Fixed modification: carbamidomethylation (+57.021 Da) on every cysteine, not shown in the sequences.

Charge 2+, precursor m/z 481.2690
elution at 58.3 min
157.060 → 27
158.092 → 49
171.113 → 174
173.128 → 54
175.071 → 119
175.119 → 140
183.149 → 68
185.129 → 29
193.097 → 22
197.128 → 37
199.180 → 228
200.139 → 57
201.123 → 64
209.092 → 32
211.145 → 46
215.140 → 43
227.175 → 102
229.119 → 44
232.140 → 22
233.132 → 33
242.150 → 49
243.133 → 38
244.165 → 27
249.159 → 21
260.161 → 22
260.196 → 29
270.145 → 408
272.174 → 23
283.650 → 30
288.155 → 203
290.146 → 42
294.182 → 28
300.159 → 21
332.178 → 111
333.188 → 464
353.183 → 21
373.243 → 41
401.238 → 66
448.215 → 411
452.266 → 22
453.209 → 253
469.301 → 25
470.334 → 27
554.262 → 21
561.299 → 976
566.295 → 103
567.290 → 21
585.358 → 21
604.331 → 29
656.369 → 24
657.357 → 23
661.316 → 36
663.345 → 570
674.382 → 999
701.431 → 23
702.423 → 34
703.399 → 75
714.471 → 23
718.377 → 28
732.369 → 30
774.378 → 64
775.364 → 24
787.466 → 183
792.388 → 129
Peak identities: y1 = 175.119, y2 = 232.140, y3 = 333.188, y4 = 448.215, y5 = 561.299, y6 = 674.382, y7 = 787.466, b2 = 175.071, b3 = 288.155, b4 = 401.238, y1-17 = 158.092, y6-18 = 656.369, y6-17 = 657.357, b2-18 = 157.060, b3-18 = 270.145, a3 = 260.161, a4 = 373.243, internal SI-28 = 173.128, internal II-28 = 199.180, internal SI = 201.123, internal II = 227.175, internal LD = 229.119
Best match: SSIILDTGR
Certainty: 0.99
Also possible: none
Formula: C40H72N12O15; Monoisotopic mass: 960.5240 Da; Precursor error: -0.6 ppm; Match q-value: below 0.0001; Source protein: DNA-directed DNA polymerase (dpbF, O67416); Location: 235-243; Species: Aquifex aeolicus; Precursor neutral mass: 960.523 Da

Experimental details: The material is from Aquifex aeolicus. Sample details: strain: VF5; material: cells; medium: SME mineral medium with thiosulfate under H2/CO2; time: late exponential phase; extract: total protein extract (5% SDS), S-Trap digestion. The peptides result from digestion with trypsin. Mass spectrometer Q Exactive, fragmentation HCD.